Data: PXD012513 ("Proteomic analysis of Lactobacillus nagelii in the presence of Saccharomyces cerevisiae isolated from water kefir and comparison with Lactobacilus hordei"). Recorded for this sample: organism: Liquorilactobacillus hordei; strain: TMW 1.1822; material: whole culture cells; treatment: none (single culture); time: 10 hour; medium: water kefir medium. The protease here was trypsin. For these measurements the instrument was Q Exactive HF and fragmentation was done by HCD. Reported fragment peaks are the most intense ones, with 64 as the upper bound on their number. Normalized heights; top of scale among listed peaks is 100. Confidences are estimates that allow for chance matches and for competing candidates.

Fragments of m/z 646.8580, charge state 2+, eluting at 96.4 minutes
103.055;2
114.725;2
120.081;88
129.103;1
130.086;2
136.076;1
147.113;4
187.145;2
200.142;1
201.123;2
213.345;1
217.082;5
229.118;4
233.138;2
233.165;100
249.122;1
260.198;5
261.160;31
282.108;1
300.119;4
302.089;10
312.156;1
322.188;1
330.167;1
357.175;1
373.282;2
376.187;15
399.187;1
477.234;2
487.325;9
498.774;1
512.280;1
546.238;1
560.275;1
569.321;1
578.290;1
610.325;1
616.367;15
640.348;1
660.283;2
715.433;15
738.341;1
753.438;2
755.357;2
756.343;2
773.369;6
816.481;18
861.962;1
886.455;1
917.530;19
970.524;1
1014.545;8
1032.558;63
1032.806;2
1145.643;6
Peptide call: FLDTTVENILK
Chance of being right: 99%
Elemental formula: C59H97N13O19
Monoisotopic mass: 1291.7024 Da
Bonds covered: 10 of 10
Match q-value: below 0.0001
Species: Liquorilactobacillus hordei
Fragment ions: 120.081 F immonium, 129.103 y1-H2O, 130.086 y1-NH3, 147.113 y1, 201.123 TV internal, 217.082 DT internal, 229.118 LD internal, 233.165 a2, 260.198 y2, 261.160 b2, 312.156 LDT-H2O internal, 330.167 LDT internal, 357.175 ENI internal, 373.282 y3, 376.187 b3, 477.234 b4, 487.325 y4, 560.275 b5-H2O, 616.367 y5, 715.433 y6, 816.481 y7, 917.530 y8, 1014.545 y9-H2O, 1032.558 y9, 1145.643 y10